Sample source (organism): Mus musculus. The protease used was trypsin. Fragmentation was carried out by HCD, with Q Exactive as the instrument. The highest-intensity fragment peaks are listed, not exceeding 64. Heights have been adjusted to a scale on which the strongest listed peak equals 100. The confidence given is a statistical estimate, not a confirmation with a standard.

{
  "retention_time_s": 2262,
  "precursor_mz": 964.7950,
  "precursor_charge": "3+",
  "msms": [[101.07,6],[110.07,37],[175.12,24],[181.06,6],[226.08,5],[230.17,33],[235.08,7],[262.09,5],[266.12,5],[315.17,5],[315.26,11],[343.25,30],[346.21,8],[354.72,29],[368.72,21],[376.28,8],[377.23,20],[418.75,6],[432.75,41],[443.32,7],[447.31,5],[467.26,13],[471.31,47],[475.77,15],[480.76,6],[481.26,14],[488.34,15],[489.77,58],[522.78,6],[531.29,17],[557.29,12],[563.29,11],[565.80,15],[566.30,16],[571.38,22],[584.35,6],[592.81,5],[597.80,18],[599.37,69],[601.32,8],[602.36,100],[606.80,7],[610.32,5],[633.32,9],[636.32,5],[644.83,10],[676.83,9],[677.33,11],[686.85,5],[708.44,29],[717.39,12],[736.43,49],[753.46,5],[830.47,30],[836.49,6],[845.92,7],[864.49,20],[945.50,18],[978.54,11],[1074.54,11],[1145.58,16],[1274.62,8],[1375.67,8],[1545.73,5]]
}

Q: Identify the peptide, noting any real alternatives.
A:
1. (tmt)-LQQHQNM(ox)SASM(ox)TEAEDLDGGSLLR - very high, 99%

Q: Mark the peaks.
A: 101.07 is imm(Q) | 110.07 is imm(H) | 175.12 is y1 | 230.17 is whole tag | 235.08 is int M(ox)S | 262.09 is int NM(ox) | 266.12 is int QH | 315.17 is int GGSL | 315.26 is a1 | 343.25 is b1 | 368.72 is b4^2+ | 432.75 is b5^2+ | 443.32 is a2 | 471.31 is b2 | 480.76 is b6-H2O^2+ | 481.26 is b6-NH3^2+ | 489.77 is b6^2+ | 563.29 is b7^2+ | 571.38 is a3 | 584.35 is y6-H2O | 597.80 is b8-H2O^2+ | 599.37 is b3 | 602.36 is y6 | 606.80 is b8^2+ | 633.32 is b9-H2O^2+ | 676.83 is b10-H2O^2+ | 677.33 is b10-H2O^2+ 13C | 708.44 is a4 | 717.39 is y7 | 736.43 is b4 | 830.47 is y8 | 836.49 is a5 | 864.49 is b5 | 945.50 is y9 | 978.54 is b6 | 1074.54 is y10 | 1145.58 is y11 | 1274.62 is y12 | 1375.67 is y13 | 1545.73 is y15-CH4SO

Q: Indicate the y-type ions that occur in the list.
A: y1, y6, y7, y8, y9, y10, y11, y12 and y13.

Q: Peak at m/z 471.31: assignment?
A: At m/z 471.31: b2, corresponding to the first 2 residues (LQ), charge 1+.